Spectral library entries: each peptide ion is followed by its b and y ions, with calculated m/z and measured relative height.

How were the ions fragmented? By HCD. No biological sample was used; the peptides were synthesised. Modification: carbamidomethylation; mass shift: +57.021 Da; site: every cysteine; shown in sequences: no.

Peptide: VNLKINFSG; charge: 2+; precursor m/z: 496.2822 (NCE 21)
m/z: 892.489; y: 490; annotation: y8
m/z: 829.493; y: 980; annotation: b7
m/z: 778.446; y: 1000; annotation: y7
m/z: 682.425; y: 270; annotation: b6
m/z: 665.362; y: 470; annotation: y6
m/z: 568.382; y: 120; annotation: b5
m/z: 458.766; y: 670; annotation: b8(2+)
m/z: 415.250; y: 400; annotation: b7(2+)
m/z: 327.203; y: 200; annotation: b3
m/z: 310.140; y: 110; annotation: y3
m/z: 214.119; y: 760; annotation: b2
m/z: 163.071; y: 710; annotation: y2

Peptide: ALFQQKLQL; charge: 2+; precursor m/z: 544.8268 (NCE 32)
m/z: 957.552; y: 392; annotation: b8
m/z: 904.525; y: 620; annotation: y7
m/z: 829.493; y: 367; annotation: b7
m/z: 757.457; y: 380; annotation: y6
m/z: 716.409; y: 240; annotation: b6
m/z: 629.398; y: 696; annotation: y5
m/z: 588.314; y: 152; annotation: b5
m/z: 501.340; y: 430; annotation: y4
m/z: 452.766; y: 139; annotation: y7(2+)
m/z: 379.232; y: 89; annotation: y6(2+)
m/z: 373.245; y: 114; annotation: y3
m/z: 332.197; y: 165; annotation: b3
m/z: 260.160; y: 127; annotation: y2
m/z: 185.128; y: 1000; annotation: b2
m/z: 132.102; y: 874; annotation: y1

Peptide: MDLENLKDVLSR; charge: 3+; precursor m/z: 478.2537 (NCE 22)
m/z: 651.357; y: 1000; annotation: y11(2+)
m/z: 593.843; y: 470; annotation: y10(2+)
m/z: 589.330; y: 40; annotation: y5
m/z: 537.301; y: 80; annotation: y9(2+)
m/z: 474.303; y: 10; annotation: y4
m/z: 472.780; y: 30; annotation: y8(2+)
m/z: 375.235; y: 30; annotation: y3
m/z: 247.075; y: 110; annotation: b2